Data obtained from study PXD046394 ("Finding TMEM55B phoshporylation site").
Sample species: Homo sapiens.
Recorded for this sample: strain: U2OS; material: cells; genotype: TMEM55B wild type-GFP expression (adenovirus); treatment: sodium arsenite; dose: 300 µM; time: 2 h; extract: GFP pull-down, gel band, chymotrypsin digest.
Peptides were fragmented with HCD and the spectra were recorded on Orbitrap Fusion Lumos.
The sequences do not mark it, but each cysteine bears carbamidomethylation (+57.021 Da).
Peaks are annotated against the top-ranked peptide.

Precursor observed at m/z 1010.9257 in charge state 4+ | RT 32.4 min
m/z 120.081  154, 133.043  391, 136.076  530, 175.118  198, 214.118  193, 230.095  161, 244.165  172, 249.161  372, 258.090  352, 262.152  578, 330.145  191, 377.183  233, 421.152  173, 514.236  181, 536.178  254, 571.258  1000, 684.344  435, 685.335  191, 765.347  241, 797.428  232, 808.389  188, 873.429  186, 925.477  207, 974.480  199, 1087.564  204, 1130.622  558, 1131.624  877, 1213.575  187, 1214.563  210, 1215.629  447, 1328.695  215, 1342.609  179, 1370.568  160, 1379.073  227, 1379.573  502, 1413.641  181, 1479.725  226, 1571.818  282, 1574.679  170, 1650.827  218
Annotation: 175.118 y1+; 262.152 y2+; 377.183 y3+; 514.236 y4+; 571.258 y5+; 684.344 y6+; 797.428 y7+; 925.477 y8+; 1213.575 y10+; 1342.609 y11+; 1413.641 y12+; 1379.073 y23++; 765.347 b7+; 1370.568 y23-NH3++; 249.161 a2+; 230.095 int(PC-CO); 258.090 int(PC); 421.152 int(PYC); 536.178 int(PCYD); 120.081 F immonium; 133.043 C(cam) immonium; 136.076 Y immonium; 1379.573 y23++ isotope
Sequence: YIQTDSGPYCVPCYDNTFANTCAECQQLIGHDSR, 90%
Modified residues: only the fixed ones
Error: -3.3 ppm
Bond coverage: 13 of 33
Protein match: Four and a half LIM domains protein 3 (FHL3, Q13643)
Position in protein: 19-52
Measured neutral mass: 4039.674 Da
Order taken from the database: Y1-G7, P8-V11, P12-C22, C25-Q26